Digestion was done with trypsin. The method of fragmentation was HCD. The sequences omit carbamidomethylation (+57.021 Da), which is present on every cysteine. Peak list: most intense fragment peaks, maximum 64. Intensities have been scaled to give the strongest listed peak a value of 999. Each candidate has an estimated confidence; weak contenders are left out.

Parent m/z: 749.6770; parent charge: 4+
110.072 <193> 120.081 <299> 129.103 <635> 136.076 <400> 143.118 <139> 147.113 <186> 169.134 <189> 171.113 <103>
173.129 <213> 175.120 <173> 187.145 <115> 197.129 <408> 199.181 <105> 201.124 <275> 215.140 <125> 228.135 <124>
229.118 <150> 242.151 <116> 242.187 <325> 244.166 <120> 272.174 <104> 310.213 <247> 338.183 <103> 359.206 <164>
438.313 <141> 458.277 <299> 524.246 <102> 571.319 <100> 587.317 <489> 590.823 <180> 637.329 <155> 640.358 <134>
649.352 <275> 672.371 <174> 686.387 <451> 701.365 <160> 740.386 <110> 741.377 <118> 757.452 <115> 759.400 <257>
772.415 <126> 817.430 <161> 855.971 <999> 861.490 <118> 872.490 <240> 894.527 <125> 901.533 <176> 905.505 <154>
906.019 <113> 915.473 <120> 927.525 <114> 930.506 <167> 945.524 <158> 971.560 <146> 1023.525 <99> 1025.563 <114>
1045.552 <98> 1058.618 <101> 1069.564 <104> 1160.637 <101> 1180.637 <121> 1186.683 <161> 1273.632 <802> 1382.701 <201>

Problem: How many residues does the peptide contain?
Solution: Its length is 27 residues.

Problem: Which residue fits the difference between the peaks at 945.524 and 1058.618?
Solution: That is a gap of 113.094, so it matches leucine or isoleucine (L/I) (residue mass 113.084).

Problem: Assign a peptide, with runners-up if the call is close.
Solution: LKDLSTVTSLQVPVLKPMDLMVEVSPR (confidence 90%)

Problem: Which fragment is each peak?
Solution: 169.134 -> int(VP-CO), 173.129 -> int(LS-CO), 175.120 -> y1, 197.129 -> int(VP), 201.124 -> int(LS), 228.135 -> int(QV), 229.118 -> int(DL), 242.151 -> int(LQ), 242.187 -> b2, 272.174 -> y2, 310.213 -> int(PVL), 359.206 -> y3, 438.313 -> int(PVLK), 458.277 -> y4, 587.317 -> y5, 637.329 -> y11(2+), 686.387 -> y6, 701.365 -> y12(2+), 757.452 -> b7, 817.430 -> y7, 855.971 -> y15(2+), 901.533 -> b17-H2O(2+), 905.505 -> y16(2+), 927.525 -> b9-H2O, 930.506 -> y8, 945.524 -> b9, 1045.552 -> y9, 1058.618 -> b10, 1160.637 -> y21-H2O(2+), 1186.683 -> b11, 1273.632 -> y11

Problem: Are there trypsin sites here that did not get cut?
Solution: 1 in total, after K2.